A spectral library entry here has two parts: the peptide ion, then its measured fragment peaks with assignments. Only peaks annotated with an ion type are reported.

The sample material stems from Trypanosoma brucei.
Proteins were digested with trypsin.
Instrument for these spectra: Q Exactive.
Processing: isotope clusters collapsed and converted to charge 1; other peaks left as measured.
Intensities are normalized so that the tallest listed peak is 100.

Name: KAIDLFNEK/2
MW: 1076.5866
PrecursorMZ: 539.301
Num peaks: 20
101.108 8 a1
102.056 12 immonium E
120.081 26 immonium F
129.103 100 y1-18
130.087 13 y1-17
147.113 26 y1
183.113 12 b2-17
200.139 7 b2
258.147 7 y2-18
276.157 7 y2
300.154 9 int AID
373.172 8 y3-17
390.199 22 y3
520.246 9 y4-17
537.267 11 y4
650.351 22 y5
765.381 30 y6
878.462 36 y7
949.500 40 y8
1077.600 44 parent
Match probability: 99%

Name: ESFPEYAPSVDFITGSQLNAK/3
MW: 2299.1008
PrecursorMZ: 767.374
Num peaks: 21
101.072 34 immonium Q
102.056 8 a1
120.081 100 immonium F
129.103 18 y1-18
130.087 12 y1-17
136.076 56 immonium Y
147.113 18 y1
189.087 12 a2
199.072 14 b2-18
201.124 37 y2-17
217.082 28 b2
329.183 19 int SQL
332.194 13 y3
390.166 17 int PEY
399.187 31 int PSVD
445.281 9 y4
461.205 12 b4
660.373 14 y6
717.392 48 y7
818.438 78 y8
931.524 13 y9
Match probability: 99%